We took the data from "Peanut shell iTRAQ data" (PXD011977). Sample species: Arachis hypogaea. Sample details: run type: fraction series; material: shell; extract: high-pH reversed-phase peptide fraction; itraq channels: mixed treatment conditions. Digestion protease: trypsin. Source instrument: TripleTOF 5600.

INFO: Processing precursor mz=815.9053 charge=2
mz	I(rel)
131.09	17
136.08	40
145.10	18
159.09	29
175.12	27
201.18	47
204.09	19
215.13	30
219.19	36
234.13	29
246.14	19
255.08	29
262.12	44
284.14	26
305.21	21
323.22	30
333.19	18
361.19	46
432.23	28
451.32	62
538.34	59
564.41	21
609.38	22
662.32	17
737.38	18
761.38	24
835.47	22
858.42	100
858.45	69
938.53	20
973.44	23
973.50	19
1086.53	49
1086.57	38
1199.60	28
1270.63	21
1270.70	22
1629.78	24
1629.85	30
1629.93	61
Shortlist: {"NFVAILDPVTGEAER": "near certain"}
Modified residues: none | Chemical formula: C72H115N19O24 | Calculated mass: 1629.8362 Da | Error: -24.6 ppm | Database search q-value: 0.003 | Protein match: La protein (Ahy_B10g104983, A0A444X700)
Matched peaks:
  175.12 y1
  662.32 y6
  761.38 y7
  858.42 y8
  973.44 y9
  1086.53 y10
  1199.60 y11
  1270.63 y12
  262.12 b2
  361.19 b3
  432.23 b4
  234.13 a2
  333.19 a3